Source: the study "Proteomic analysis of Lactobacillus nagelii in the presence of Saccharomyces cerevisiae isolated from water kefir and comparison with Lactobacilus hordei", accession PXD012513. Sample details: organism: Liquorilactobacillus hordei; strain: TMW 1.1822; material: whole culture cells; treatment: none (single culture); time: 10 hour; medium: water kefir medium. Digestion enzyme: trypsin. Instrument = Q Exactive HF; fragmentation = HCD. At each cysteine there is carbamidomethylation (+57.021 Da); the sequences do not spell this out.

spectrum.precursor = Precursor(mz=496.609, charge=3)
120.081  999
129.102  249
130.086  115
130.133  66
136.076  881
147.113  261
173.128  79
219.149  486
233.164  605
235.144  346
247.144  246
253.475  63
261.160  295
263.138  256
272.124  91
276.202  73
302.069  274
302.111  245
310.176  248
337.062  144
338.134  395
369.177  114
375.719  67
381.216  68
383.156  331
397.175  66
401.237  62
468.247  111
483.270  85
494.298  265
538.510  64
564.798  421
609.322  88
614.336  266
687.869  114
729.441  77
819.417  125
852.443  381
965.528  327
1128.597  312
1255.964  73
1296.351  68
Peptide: IFVYLDKDLAYK
Chance of being right: 99%
Modifications: none | Elemental formula: C73H110N14O19 | Theoretical neutral mass: 1486.8072 Da | Bond coverage: 10 of 11 | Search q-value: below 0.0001 | Protein: Uncharacterized protein (BSQ50_12120, A0A3Q8CQ75) | Protein's organism: Liquorilactobacillus nagelii | Precursor neutral mass: 1486.805 Da | Order not fixed by the main ion series: D6-K7
Ions assigned: 120.081 is imm F, 136.076 is imm Y, 233.164 is a2, 219.149 is FV-28 internal, 564.798 is y9(2+), 852.443 is y7, 235.144 is VY-28 internal, 965.528 is y8, 1128.597 is y9, 261.160 is b2, 614.336 is y10(2+), 494.298 is y4, 147.113 is y1, 263.138 is VY internal, 129.102 is y1-18, 310.176 is y2, 247.144 is FV internal, 130.086 is y1-17, 687.869 is y11(2+), 609.322 is y5, 483.270 is y8(2+), 381.216 is y3